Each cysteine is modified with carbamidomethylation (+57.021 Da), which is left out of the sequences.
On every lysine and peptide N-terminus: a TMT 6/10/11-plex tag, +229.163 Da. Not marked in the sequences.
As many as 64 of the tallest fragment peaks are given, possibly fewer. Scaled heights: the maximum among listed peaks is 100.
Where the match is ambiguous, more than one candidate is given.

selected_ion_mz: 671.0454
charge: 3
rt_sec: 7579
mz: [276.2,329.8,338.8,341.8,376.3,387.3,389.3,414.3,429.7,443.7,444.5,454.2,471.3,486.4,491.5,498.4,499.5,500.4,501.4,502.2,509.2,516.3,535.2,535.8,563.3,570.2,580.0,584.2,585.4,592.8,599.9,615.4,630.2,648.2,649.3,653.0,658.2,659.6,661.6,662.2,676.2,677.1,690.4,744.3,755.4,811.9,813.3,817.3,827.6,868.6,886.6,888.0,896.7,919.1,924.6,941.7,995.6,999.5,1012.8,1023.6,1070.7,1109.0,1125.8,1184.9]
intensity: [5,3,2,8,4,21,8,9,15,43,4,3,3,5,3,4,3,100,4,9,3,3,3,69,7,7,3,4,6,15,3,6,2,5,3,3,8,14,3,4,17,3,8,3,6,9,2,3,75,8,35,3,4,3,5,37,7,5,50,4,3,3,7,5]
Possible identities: {"GAASCPLIANPDLLITR": "99%"}
Modifications: only the fixed ones
Theoretical neutral mass: 2010.1135 Da
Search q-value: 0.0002
Taxon: Paratrimastix pyriformis
Precursor neutral mass: 2010.114 Da
Order taken from the database: G1-S4, P11-D12
Fragment matches: 276.2 -> y2 | 389.3 -> y3 | 502.2 -> y4 | 615.4 -> y5 | 414.3 -> y7^2 | 941.7 -> y8 | 471.3 -> y8^2 | 1012.8 -> y9 | 1125.8 -> y10 | 516.3 -> b4 | 676.2 -> b5 | 387.3 -> b6^2 | 886.6 -> b7 | 999.5 -> b8 | 500.4 -> b8^2 | 1070.7 -> b9 | 535.8 -> b9^2 | 1184.9 -> b10 | 592.8 -> b10^2 | 811.9 -> b14^2 | 919.1 -> b16^2 | 659.6 -> y12-18^2 | 827.6 -> y7 or y15^2 | 868.6 -> b15^2 or b7-18 | 677.1 -> b5 iso1

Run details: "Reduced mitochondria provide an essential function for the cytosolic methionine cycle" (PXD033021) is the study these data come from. Sample source (organism): Paratrimastix pyriformis. Recorded for this sample: material: cells; tmt channels: differential centrifugation subcellular fractions (LOPIT). The proteins were cleaved with trypsin. Instrument: Orbitrap Fusion (fragmentation by CID). Fragment tolerance: 0.5 m/z.